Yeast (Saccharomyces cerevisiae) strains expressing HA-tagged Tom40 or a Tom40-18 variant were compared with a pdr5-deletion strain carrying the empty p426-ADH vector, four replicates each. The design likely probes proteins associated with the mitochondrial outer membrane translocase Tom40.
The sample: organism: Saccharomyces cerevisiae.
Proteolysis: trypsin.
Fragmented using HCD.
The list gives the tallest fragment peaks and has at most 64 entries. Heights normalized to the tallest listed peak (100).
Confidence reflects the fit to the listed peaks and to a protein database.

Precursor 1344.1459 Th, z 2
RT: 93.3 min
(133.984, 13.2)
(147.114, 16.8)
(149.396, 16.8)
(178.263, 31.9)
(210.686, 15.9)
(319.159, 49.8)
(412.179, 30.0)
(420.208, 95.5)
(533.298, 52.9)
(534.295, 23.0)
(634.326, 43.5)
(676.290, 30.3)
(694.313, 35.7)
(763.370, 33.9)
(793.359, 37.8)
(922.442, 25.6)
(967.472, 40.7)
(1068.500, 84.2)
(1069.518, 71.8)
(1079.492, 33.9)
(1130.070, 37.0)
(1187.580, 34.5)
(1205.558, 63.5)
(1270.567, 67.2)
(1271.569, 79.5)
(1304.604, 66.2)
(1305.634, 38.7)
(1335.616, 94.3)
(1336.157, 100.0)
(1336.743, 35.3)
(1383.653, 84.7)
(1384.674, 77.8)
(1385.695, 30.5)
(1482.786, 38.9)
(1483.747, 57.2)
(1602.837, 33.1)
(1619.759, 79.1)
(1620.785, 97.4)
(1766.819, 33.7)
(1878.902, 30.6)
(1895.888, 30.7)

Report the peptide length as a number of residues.
Residue count: 24.

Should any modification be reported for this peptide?
None to report.

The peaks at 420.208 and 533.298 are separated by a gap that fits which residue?
That is a gap of 113.090, so it matches leucine or isoleucine (L/I) (residue mass 113.084).

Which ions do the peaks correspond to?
[(147.114, "y1"), (319.159, "y3"), (420.208, "y4"), (533.298, "y5"), (763.370, "y7"), (967.472, "y9"), (1270.567, "y12"), (1383.653, "y13"), (694.313, "b6"), (793.359, "b7"), (1068.500, "b9"), (1205.558, "b10"), (1304.604, "b11"), (1619.759, "b14"), (412.179, "b4-H2O"), (676.290, "b6-H2O"), (1335.616, "precursor-NH3²⁺"), (1271.569, "y12 iso1")]

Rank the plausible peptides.
#1 EGKDTYVQFHVLSDTGFETLTGDK (prob. 0.99)

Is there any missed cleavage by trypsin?
The count is 1, after K3.

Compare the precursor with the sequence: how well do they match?
We calculate m/z 1344.1454, so the error is +0.4 ppm.

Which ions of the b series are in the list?
b6, b7, b9, b10, b11 and b14.